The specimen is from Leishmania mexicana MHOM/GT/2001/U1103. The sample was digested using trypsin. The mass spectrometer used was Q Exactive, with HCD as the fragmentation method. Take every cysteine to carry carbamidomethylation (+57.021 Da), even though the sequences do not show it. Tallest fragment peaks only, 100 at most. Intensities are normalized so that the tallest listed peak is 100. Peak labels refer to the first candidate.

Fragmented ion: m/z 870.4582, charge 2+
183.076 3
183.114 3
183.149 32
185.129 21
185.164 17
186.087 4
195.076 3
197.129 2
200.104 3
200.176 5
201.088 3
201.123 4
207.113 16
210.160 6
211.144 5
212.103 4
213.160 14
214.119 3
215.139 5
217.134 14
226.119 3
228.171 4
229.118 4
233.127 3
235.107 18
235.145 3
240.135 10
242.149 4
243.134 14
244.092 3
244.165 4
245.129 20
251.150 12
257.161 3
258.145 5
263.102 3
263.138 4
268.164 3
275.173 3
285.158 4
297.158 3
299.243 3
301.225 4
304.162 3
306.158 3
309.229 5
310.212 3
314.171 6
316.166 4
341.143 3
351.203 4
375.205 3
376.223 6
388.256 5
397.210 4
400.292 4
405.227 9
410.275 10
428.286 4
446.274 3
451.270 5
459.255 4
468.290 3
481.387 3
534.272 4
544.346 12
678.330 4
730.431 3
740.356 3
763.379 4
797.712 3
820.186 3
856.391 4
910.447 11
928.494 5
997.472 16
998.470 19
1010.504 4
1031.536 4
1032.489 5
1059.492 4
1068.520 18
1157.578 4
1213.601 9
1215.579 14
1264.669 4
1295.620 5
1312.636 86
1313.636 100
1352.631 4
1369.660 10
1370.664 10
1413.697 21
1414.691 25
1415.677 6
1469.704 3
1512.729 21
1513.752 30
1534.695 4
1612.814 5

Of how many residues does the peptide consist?
Residues: 15.

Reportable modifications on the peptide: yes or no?
No reportable modification.

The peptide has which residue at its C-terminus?
Arginine, written R.

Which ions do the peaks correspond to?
{"y2": 306.158, "y3": 405.227, "y4": 534.272, "y6": 763.379, "y7": 910.447, "y8": 997.472, "y9": 1068.520, "y10": 1215.579, "y11": 1312.636, "y12": 1413.697, "y13": 1512.729, "b2": 228.171, "b4": 428.286, "y11-NH3": 1295.620, "b2-H2O": 210.160, "b2-NH3": 211.144, "b3-H2O": 309.229, "b3-NH3": 310.212, "b4-H2O": 410.275, "a2": 200.176, "a3": 299.243, "a4": 400.292, "internal-PFA": 316.166, "y8 iso1": 998.470, "y11 iso1": 1313.636, "y12 iso1": 1414.691}

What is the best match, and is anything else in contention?
KVVTPFASFQTEVMR
How sure: 99%
Not ruled out: nothing close